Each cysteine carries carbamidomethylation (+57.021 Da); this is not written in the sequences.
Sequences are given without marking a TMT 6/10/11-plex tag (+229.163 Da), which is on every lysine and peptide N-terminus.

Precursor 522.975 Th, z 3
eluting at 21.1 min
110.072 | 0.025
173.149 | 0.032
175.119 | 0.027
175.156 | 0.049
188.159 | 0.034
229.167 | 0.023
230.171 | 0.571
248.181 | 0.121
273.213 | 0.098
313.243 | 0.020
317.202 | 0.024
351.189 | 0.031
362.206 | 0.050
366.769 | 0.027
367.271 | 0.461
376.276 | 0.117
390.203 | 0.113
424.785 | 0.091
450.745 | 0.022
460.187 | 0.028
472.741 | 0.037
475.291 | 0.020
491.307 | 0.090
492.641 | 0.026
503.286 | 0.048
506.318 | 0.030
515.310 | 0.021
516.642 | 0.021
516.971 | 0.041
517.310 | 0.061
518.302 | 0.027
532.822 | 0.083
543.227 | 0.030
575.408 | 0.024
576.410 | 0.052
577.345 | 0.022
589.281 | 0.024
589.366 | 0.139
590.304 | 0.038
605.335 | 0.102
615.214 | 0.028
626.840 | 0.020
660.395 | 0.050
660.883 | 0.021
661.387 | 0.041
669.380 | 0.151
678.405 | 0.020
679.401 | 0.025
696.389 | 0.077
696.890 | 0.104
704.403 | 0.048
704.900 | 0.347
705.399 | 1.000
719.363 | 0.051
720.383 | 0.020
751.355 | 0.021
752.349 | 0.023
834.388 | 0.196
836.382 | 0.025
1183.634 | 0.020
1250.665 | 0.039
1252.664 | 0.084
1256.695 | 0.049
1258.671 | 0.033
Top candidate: WSSDEKK, leaning; else WSSEDKK, doubtful
Assigned peaks, taking the likeliest candidate: 230.17 -> intact tag; 367.27 -> y2 2+; 376.28 -> y1; 475.29 -> a2; 503.29 -> b2; 516.97 -> precursor-H2O 3+; 517.31 -> precursor-H2O 3+ isotope; 532.82 -> y5 2+; 834.39 -> b5

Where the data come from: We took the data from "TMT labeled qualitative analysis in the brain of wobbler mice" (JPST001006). Organism(s): Mus musculus. Sample details: material: brain; tmt mix: wobbler and wild type; fraction: 12. The enzyme used for digestion was trypsin. Instrument used: Q Exactive.